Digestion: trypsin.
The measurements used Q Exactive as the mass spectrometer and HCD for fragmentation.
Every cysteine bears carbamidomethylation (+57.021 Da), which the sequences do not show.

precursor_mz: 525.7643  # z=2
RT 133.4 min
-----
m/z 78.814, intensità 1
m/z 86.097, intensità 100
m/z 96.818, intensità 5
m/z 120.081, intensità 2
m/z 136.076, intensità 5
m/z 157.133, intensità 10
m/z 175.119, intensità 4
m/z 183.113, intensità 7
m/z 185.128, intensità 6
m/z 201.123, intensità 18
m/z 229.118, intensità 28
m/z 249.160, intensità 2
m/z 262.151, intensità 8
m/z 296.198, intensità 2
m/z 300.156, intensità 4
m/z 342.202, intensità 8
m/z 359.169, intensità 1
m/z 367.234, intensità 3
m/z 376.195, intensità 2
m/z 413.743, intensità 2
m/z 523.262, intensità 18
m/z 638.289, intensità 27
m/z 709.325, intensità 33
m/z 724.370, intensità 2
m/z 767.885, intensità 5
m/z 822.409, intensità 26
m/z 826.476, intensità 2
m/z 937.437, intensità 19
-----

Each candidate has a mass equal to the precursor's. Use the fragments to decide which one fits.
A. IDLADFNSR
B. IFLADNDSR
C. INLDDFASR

A, namely IDLADFNSR.

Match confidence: 0.99
Fragment assignments:
175.119,y1
262.151,y2
376.195,y3
523.262,y4
638.289,y5
709.325,y6
822.409,y7
937.437,y8
229.118,b2
342.202,b3
359.169,y3-NH3
201.123,a2
157.133,int(LA-CO)
185.128,int(LA)
300.156,int(DLA)
86.097,imm(L/I)
120.081,imm(F)